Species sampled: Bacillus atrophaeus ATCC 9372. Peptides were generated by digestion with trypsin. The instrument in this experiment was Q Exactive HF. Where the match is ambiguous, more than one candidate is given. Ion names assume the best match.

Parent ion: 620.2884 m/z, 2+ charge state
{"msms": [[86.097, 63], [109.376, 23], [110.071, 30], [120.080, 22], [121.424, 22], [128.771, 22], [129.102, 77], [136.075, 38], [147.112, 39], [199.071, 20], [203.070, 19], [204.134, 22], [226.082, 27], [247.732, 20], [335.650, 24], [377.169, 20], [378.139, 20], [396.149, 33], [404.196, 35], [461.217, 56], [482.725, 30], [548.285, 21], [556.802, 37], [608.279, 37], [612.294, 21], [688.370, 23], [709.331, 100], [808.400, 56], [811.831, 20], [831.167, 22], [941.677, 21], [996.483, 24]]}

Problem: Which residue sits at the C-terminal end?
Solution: Lysine, i.e. K.

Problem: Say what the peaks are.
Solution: 147.112 = y1; 404.196 = y3; 461.217 = y4; 608.279 = y5; 709.331 = y6; 808.400 = y7; 996.483 = y9; 129.102 = y1-H2O; 226.082 = b2-H2O; 120.080 = immonium F

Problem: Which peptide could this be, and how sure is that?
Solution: ENSTVTFGPC(cam)K
Estimated confidence: almost certain, 99%
Runners-up: none

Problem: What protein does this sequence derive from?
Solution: Hydrolase subunit antagonist of KipI (BATR1942_20760, A0ABM5M4P7), residues 99 to 109.